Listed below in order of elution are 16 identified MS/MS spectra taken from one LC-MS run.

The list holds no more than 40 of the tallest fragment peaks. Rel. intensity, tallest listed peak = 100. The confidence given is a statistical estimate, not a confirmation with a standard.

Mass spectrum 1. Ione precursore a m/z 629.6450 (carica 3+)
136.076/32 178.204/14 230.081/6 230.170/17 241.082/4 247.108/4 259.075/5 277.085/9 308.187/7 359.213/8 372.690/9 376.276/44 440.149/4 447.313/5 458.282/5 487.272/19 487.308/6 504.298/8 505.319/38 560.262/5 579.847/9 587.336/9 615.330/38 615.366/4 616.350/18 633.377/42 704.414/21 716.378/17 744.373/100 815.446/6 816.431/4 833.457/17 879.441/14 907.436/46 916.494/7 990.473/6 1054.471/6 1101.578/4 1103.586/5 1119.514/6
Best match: (tmt)-EQQEYM(ox)EAQEK(tmt) (high, 99%)
Formula: C74[13C]8H129N17[15N]2O29S
Calculated mass: 1885.9133 Da
Precursor error: -0.1 ppm
Share of listed intensity explained: 87%
Order taken from the database: none
Peaks accounted for:
136.076: immonium Y
230.170: tag ion
259.075: internal-M(ox)E-18
277.085: internal-M(ox)E
308.187: y3-18^2
359.213: b1
376.276: y1
440.149: internal-EYM(ox)
487.272: b2
487.308: y2-18
505.319: y2
587.336: a3
615.330: b3
615.366: y3-18
616.350: y3-17
633.377: y3
704.414: y4
716.378: a4
744.373: b4
815.446: y5-18
816.431: y5-17
833.457: y5
879.441: a5
907.436: b5
916.494: y6-64
990.473: b6-64
1054.471: b6
1119.514: b7-64

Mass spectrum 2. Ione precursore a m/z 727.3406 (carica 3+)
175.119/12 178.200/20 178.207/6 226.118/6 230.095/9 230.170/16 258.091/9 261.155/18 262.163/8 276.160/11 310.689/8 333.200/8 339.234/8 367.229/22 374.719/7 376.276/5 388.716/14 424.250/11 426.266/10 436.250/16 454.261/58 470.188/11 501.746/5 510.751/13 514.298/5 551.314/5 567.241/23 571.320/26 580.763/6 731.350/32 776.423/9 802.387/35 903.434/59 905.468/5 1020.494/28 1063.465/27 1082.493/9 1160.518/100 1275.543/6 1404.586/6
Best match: (tmt)-HSPPQEDPC(cam)TAC(cam)GPLER (high, 99%)
Formula: C87[13C]4H143N26[15N]O31S2
Calculated mass: 2178.9989 Da
Precursor error: +0.5 ppm
Share of listed intensity explained: 86%
Order taken from the database: P4-Q5, P14-E16
Peaks accounted for:
175.119: y1
226.118: internal-PQ
230.095: internal-PC(cam)-28
230.170: tag ion
258.091: internal-PC(cam)
276.160: b3^2
339.234: a1
367.229: b1
388.716: b5^2
426.266: a2
436.250: b2-18
454.261: b2
470.188: internal-PQED
501.746: b7-18^2
510.751: b7^2
514.298: y4
551.314: b3
567.241: internal-PPQED
571.320: y5
580.763: y10^2
731.350: y6
776.423: b5
802.387: y7
903.434: y8
905.468: b6
1020.494: b7
1063.465: y9
1160.518: y10
1275.543: y11
1404.586: y12

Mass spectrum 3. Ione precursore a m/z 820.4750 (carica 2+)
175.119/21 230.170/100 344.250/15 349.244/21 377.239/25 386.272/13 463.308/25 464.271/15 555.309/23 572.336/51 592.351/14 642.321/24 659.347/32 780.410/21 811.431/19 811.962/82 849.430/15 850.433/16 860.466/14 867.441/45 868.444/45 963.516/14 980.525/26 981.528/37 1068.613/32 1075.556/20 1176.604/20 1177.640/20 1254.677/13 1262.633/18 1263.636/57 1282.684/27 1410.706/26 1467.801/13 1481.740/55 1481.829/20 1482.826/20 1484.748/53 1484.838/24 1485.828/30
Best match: (tmt)-RADLYTVESK(tmt) (fairly high, 90%)
Formula: C67[13C]8H124N16[15N]2O22
Calculated mass: 1638.9347 Da
Precursor error: +0.5 ppm
Share of listed intensity explained: 32%
Order taken from the database: A2-D3, L4-V7, S9-K10
Peaks accounted for:
230.170: tag ion
386.272: b1
463.308: y2
555.309: b3-17
572.336: b3
592.351: y3
811.962: p-17^2
1068.613: y7
1177.640: b8
1254.677: y9
Likely co-fragmented peptide: (tmt)-FSTSQSLPASQTR (2+), giving y1 175.119, b2 464.271, y6 659.347, b5 780.410, b6 867.441, b7 980.525, y12 1262.633

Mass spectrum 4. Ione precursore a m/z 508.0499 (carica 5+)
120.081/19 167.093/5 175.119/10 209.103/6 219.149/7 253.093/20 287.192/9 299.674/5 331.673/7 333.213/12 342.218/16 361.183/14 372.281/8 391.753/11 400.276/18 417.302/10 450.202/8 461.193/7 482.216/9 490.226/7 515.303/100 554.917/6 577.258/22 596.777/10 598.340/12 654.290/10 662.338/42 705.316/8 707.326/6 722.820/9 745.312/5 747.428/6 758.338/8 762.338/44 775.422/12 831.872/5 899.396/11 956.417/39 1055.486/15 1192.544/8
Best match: (tmt)-GLDM(ox)LVFAHDHVGHGQSEGER (high, 99%)
Formula: C105[13C]4H167N32[15N]O35S
Calculated mass: 2535.2128 Da
Precursor error: +0.1 ppm
Share of listed intensity explained: 86%
Order taken from the database: G19-E20
Peaks accounted for:
120.081: immonium F
175.119: y1
209.103: internal-AH
253.093: internal-HD
287.192: b1
361.183: y3
372.281: a2
400.276: b2
450.202: y8^2
461.193: internal-AHDH
482.216: y13^3
490.226: y4
515.303: b3
554.917: y15^3
577.258: y5
596.777: y11^2
598.340: b4-64
654.290: y12^2
662.338: b4
705.316: y6
722.820: y13^2
745.312: y7-17
747.428: a5
758.338: y14^2
762.338: y7
775.422: b5
831.872: y15^2
899.396: y8
956.417: y9
1055.486: y10
1192.544: y11

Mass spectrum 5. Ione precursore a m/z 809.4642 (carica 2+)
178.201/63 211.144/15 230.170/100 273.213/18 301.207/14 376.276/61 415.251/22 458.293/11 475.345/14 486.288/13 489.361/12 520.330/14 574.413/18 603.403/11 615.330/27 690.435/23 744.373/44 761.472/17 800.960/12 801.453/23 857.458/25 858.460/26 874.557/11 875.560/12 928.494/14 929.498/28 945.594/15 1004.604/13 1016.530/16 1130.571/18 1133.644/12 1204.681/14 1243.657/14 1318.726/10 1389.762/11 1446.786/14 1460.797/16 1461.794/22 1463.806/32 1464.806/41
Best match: (tmt)-ANAEELASNLK(tmt) (high, 99%)
Formula: C64[13C]8H122N16[15N]2O23
Calculated mass: 1616.9139 Da
Precursor error: -0.1 ppm
Share of listed intensity explained: 51%
Order taken from the database: none
Peaks accounted for:
230.170: tag ion
273.213: a1
301.207: b1
376.276: y1
415.251: b2
458.293: a3
486.288: b3
489.361: y2
603.403: y3
615.330: b4
690.435: y4
744.373: b5
761.472: y5
857.458: b6
858.460: b6 13C
874.557: y6
875.560: y6 13C
928.494: b7

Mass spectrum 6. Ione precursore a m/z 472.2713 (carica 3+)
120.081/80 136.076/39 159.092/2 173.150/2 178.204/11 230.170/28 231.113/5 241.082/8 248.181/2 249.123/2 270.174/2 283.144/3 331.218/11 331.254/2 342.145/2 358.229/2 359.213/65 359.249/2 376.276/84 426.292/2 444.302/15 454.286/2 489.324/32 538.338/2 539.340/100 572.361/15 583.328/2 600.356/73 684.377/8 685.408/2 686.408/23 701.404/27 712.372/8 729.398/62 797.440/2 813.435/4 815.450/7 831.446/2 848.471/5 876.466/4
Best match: (tmt)-ELQEFYK(tmt) (high, 99%)
Formula: C61[13C]8H105N11[15N]2O18
Calculated mass: 1413.7910 Da
Precursor error: +0.8 ppm
Share of listed intensity explained: 88%
Order taken from the database: L2-Q3
Peaks accounted for:
120.081: immonium F
136.076: immonium Y
230.170: tag ion
270.174: y2^2
331.218: a1
359.213: b1
359.249: y1-17
376.276: y1
444.302: a2
454.286: b2-18
539.340: y2
572.361: a3
583.328: b3-17
600.356: b3
686.408: y3
701.404: a4
712.372: b4-17
729.398: b4
797.440: y4-18
815.450: y4
848.471: a5
876.466: b5

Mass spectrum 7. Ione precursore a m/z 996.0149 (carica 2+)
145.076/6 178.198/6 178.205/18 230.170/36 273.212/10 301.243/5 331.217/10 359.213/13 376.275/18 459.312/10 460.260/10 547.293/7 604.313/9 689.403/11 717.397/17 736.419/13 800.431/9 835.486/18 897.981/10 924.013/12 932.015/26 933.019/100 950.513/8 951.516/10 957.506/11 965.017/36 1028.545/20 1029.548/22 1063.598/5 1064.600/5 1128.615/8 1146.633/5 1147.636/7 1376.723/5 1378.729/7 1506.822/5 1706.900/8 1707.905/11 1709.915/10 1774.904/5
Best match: (tmt)-ETSGLM(ox)LDVGGYM(ox)K(tmt) (high, 99%)
Formula: C80[13C]8H145N17[15N]2O28S2
Calculated mass: 1990.0157 Da
Precursor error: -0.2 ppm
Share of listed intensity explained: 43%
Order taken from the database: M6-M13
Peaks accounted for:
230.170: tag ion
331.217: a1
359.213: b1
376.275: y1
459.312: y2-64
460.260: b2
547.293: b3
604.313: b4
689.403: a5
717.397: b5
736.419: y5-64
800.431: b6-64
835.486: y6-64
950.513: y7-64
1028.545: b8-64
1029.548: b8-64 13C
1063.598: y8-64
1064.600: y8-64 13C

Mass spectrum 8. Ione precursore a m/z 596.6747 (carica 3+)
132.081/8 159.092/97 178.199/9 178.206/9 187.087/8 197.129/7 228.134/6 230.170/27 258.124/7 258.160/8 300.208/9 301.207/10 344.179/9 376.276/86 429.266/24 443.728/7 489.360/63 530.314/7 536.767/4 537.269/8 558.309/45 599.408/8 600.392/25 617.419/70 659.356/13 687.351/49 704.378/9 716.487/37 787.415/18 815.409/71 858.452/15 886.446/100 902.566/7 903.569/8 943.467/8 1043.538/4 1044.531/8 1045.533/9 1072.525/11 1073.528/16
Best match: (tmt)-AQEEQAWVQLK(tmt) (high, 99%)
Formula: C75[13C]8H132N18[15N]2O23
Calculated mass: 1786.9983 Da
Precursor error: +2.2 ppm
Share of listed intensity explained: 86%
Order taken from the database: none
Peaks accounted for:
159.092: immonium W
228.134: internal-VQ
230.170: tag ion
258.124: internal-AW
301.207: b1
376.276: y1
429.266: b2
489.360: y2
530.314: a3
558.309: b3
599.408: y3-18
600.392: y3-17
617.419: y3
659.356: a4
687.351: b4
716.487: y4
787.415: a5
815.409: b5
858.452: a6
886.446: b6
902.566: y5
1044.531: a7
1045.533: a7 13C
1072.525: b7

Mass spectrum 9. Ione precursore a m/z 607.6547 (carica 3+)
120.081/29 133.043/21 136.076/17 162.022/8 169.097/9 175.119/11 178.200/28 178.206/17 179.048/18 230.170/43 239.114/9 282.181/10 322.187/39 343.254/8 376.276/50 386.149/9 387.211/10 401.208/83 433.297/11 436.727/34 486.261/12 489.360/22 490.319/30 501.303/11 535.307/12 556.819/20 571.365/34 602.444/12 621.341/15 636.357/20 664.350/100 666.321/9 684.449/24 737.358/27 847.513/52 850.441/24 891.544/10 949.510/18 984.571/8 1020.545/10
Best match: (tmt)-GTFEHAVLAAGTDFR (high, 99%)
Formula: C79[13C]4H126N21[15N]O24
Calculated mass: 1819.9420 Da
Precursor error: +0.2 ppm
Share of listed intensity explained: 50%
Order taken from the database: G1-F3, A10-D13
Peaks accounted for:
120.081: immonium F
175.119: y1
230.170: tag ion
322.187: y2
401.208: b5^2
436.727: b6^2
486.261: b7^2
535.307: b3
636.357: a4
664.350: b4
666.321: y6
737.358: y7
850.441: y8
949.510: y9
1020.545: y10

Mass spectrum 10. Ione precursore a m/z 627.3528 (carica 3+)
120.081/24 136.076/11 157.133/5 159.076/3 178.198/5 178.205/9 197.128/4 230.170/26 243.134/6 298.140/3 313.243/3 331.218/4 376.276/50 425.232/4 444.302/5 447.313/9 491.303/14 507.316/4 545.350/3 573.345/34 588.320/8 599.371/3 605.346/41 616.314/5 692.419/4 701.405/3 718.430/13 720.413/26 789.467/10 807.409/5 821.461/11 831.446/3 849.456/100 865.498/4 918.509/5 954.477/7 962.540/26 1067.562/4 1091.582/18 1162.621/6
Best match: (tmt)-TLEFELEALNDK(tmt) (high, 99%)
Formula: C79[13C]8H140N16[15N]2O27
Calculated mass: 1879.0344 Da
Precursor error: +1.1 ppm
Share of listed intensity explained: 83%
Order taken from the database: none
Peaks accounted for:
120.081: immonium F
230.170: tag ion
243.134: internal-LE
331.218: b1
376.276: y1
444.302: b2
491.303: y2
545.350: a3
573.345: b3
588.320: y3-17
605.346: y3
692.419: a4
701.405: y4-17
718.430: y4
720.413: b4
789.467: y5
821.461: a5
831.446: b5-18
849.456: b5
918.509: y6
962.540: b6
1091.582: b7
1162.621: b8

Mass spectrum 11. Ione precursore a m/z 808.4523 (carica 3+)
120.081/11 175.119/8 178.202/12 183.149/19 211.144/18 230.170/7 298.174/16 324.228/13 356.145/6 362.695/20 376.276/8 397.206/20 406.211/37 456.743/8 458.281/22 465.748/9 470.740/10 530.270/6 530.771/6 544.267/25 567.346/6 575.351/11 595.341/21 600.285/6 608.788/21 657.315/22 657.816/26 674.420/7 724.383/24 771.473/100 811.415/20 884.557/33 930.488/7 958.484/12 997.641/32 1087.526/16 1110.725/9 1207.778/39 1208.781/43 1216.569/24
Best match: (tmt)-VEHESFEEPILLPVTLSVR (high, 99%)
Formula: C108[13C]4H180N25[15N]O33
Calculated mass: 2422.3311 Da
Precursor error: +1.7 ppm
Share of listed intensity explained: 93%
Order taken from the database: V1-E2, T15-V18
Peaks accounted for:
120.081: immonium F
175.119: y1
183.149: internal-PI-28
211.144: internal-PI
230.170: tag ion
298.174: b3^2
324.228: internal-PIL
356.145: internal-EEP
362.695: b4^2
397.206: b5-18^2
406.211: b5^2
458.281: b2
470.740: b6-18^2
544.267: b7^2
567.346: a3
575.351: y5
595.341: b3
608.788: b8^2
657.315: b9^2
657.816: b9^2 13C
674.420: y6
724.383: b4
771.473: y7
811.415: b5
884.557: y8
930.488: a6
958.484: b6
997.641: y9
1087.526: b7
1110.725: y10
1207.778: y11
1208.781: y11 13C
1216.569: b8

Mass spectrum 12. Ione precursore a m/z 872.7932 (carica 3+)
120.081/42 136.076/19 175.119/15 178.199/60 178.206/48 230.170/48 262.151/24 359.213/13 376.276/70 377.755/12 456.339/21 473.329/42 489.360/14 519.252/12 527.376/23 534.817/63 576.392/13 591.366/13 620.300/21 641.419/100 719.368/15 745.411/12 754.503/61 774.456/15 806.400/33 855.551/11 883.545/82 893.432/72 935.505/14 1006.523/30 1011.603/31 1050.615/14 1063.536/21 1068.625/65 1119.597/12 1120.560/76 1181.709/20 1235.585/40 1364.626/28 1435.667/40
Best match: (tmt)-ILANLEQGLAEDGGLSSVTQESR (high, 99%)
Formula: C107[13C]4H187N30[15N]O41
Calculated mass: 2615.3605 Da
Precursor error: -1.1 ppm
Share of listed intensity explained: 66%
Order taken from the database: I1-L2, Q20-E21
Peaks accounted for:
175.119: y1
230.170: tag ion
262.151: y2
456.339: b2
519.252: y4
527.376: b3
620.300: y5
641.419: b4
719.368: y6
754.503: b5
806.400: y7
855.551: a6
883.545: b6
893.432: y8
1006.523: y9
1011.603: b7
1050.615: b8-18
1063.536: y10
1068.625: b8
1120.560: y11
1181.709: b9
1235.585: y12
1364.626: y13
1435.667: y14

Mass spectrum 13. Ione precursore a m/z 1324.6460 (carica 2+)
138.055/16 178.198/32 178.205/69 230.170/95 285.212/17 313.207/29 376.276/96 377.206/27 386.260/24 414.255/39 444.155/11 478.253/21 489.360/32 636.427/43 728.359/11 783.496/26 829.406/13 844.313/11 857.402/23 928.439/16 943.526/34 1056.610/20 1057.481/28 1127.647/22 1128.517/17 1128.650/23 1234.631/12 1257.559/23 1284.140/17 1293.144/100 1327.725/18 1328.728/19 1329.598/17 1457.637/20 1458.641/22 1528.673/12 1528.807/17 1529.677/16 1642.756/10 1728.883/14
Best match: (tmt)-M(ox)TPGC(cam)EAEAEAEALC(cam)FFIK(tmt) (high, 99%)
Formula: C110[13C]8H184N24[15N]2O36S3
Calculated mass: 2647.2738 Da
Precursor error: +1.4 ppm
Share of listed intensity explained: 64%
Order taken from the database: P3-E10, A11-E12
Peaks accounted for:
230.170: tag ion
376.276: y1
377.206: b1
414.255: b2-64
444.155: internal-PGC(cam)E
478.253: b2
489.360: y2
636.427: y3
728.359: b5-64
783.496: y4
857.402: b6-64
928.439: b7-64
943.526: y5
1056.610: y6
1057.481: b8-64
1127.647: y7
1128.517: b9-64
1128.650: y7 13C
1257.559: b10-64
1327.725: y9
1328.728: y9 13C
1457.637: b12-64
1458.641: b12-64 13C
1528.673: b13-64
1529.677: b13-64 13C

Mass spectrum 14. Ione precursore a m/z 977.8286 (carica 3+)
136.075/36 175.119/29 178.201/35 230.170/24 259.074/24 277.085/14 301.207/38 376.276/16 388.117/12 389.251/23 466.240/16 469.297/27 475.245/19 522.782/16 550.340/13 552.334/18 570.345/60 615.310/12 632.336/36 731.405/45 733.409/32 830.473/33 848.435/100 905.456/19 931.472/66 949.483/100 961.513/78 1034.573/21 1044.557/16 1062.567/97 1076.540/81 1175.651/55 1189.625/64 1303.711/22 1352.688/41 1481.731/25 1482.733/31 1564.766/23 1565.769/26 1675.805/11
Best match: (tmt)-APATYDTLLQM(ox)EYLDMVVNETLR (high, 99%)
Formula: C126[13C]4H208N29[15N]O42S2
Calculated mass: 2930.4608 Da
Precursor error: +1.1 ppm
Share of listed intensity explained: 89%
Order taken from the database: P2-A3, N19-E20, T21-L22
Peaks accounted for:
136.075: immonium Y
175.119: y1
230.170: tag ion
259.074: internal-M(ox)E-18
277.085: internal-M(ox)E
301.207: b1
389.251: y3
469.297: b3
552.334: b4-18
570.345: b4
615.310: y5-17
632.336: y5
731.405: y6
733.409: b5
830.473: y7
848.435: b6
931.472: b7-18
949.483: b7
961.513: y8
1034.573: a8
1044.557: b8-18
1062.567: b8
1076.540: y9
1175.651: b9
1189.625: y10
1303.711: b10
1352.688: y11
1481.731: y12
1482.733: y12 13C
1564.766: y13-64
1565.769: y13-64 13C

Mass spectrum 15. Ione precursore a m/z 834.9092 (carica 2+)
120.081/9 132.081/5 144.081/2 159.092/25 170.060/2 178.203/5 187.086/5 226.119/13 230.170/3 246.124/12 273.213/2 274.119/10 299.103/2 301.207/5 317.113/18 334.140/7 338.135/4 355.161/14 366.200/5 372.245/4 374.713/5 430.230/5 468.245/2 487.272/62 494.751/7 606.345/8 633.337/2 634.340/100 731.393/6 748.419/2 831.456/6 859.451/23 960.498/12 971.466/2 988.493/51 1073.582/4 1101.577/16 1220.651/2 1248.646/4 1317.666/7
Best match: (tmt)-AADFPQELFSWE (high, 99%)
Formula: C76[13C]4H110N15[15N]O23
Calculated mass: 1667.8034 Da
Precursor error: +0.3 ppm
Share of listed intensity explained: 85%
Order taken from the database: W11-E12
Peaks accounted for:
120.081: immonium F
159.092: immonium W
226.119: internal-PQ
230.170: tag ion
246.124: internal-SW-28
273.213: a1
274.119: internal-SW
301.207: b1
334.140: y2
355.161: internal-PQE
372.245: b2
468.245: internal-PQEL
487.272: b3
606.345: a4
634.340: b4
731.393: b5
831.456: a6
859.451: b6
960.498: a7
971.466: b7-17
988.493: b7
1073.582: a8
1101.577: b8
1220.651: a9
1248.646: b9
1317.666: b10-18

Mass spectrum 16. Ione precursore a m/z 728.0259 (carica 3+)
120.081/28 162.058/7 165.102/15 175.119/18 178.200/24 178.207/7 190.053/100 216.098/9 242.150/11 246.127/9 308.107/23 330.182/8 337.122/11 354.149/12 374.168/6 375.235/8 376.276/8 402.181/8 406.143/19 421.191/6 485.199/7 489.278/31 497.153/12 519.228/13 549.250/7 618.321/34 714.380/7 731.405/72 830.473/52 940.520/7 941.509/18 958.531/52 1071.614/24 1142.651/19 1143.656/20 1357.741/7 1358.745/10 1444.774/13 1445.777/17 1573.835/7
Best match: (ac)-M(ox)FC(cam)LQSSQALQVLENSLR (high, 99%)
Formula: C92H152N26O31S2
Calculated mass: 2181.0558 Da
Precursor error: +0.0 ppm
Share of listed intensity explained: 83%
Order taken from the database: L4-Q5, S7-Q8, S16-L17
Peaks accounted for:
120.081: immonium F
162.058: a1
175.119: y1
190.053: b1
216.098: internal-QS
242.150: internal-LQ
308.107: internal-FC(cam)
337.122: b2
374.168: internal-SSQA
375.235: y3
402.181: internal-C(cam)LQ
421.191: internal-FC(cam)L
489.278: y4
497.153: b3
549.250: internal-FC(cam)LQ
618.321: y5
714.380: y6-17
731.405: y6
830.473: y7
940.520: y8-18
941.509: y8-17
958.531: y8
1071.614: y9
1142.651: y10
1143.656: y10 13C
1357.741: y12
1358.745: y12 13C
1444.774: y13
1445.777: y13 13C

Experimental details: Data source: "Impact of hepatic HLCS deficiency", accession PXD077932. Species: Mus musculus. Recorded for this sample: run type: fraction series; material: liver; genotype: Hlcs floxed; time: 24 h fasted; tmt mix: eGFP-injected control and iCre-injected Hlcs liver knockout; fraction: 2. Digestion was done with trypsin. MS instrument: Orbitrap Fusion Lumos | fragmentation: HCD.